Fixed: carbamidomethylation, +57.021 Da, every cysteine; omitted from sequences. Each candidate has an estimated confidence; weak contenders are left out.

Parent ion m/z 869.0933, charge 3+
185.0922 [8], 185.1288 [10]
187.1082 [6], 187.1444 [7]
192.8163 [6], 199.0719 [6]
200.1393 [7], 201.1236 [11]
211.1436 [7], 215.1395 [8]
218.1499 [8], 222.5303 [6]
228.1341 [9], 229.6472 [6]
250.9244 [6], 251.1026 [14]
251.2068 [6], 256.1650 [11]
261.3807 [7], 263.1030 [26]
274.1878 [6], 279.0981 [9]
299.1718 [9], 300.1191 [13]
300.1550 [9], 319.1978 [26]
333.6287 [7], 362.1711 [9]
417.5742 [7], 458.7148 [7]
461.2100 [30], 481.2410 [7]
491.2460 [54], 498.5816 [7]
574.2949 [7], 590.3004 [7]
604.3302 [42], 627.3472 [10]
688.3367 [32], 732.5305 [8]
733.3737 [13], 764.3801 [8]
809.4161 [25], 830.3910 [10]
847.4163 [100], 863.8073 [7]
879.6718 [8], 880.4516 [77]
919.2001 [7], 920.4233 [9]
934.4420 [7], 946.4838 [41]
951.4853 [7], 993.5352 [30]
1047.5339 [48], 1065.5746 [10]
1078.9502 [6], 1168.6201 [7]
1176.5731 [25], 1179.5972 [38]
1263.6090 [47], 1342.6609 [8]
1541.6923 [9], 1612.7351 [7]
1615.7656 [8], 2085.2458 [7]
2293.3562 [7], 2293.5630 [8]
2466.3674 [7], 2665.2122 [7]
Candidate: KHETLEAAIADYSETVNELGDTAK
Assignment confidence: 0.99
Competing matches: n/a
Calculated monoisotopic mass: 2604.2555 Da
Explained intensity: 66%
Stretches of unproven order: K1-E6, G20-D21, A23-K24
Marked peaks: 847.4163 y8, 880.4516 b8, 491.2460 y5, 1047.5339 y10, 1263.6090 y12, 604.3302 y6, 946.4838 y9, 1179.5972 b11, 993.5352 b9, 319.1978 y3, 1176.5731 y11, 809.4161 b7, 251.1026 int. YS, 733.3737 y7, 256.1650 int. AAI, 201.1236 y2-NH3, 185.1288 int. AI, 830.3910 b15++, 300.1550 int. IAD, 1541.6923 y14, 279.0981 int. DY, 218.1499 y2, 1342.6609 b12, 215.1395 int. TL, 1612.7351 y15, 934.4420 y18++, 481.2410 int. HETL, 200.1393 y2-H2O, 590.3004 b11++, 187.1444 int. TL-CO

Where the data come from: Protease for the digest: trypsin. Which instrument? Q Exactive.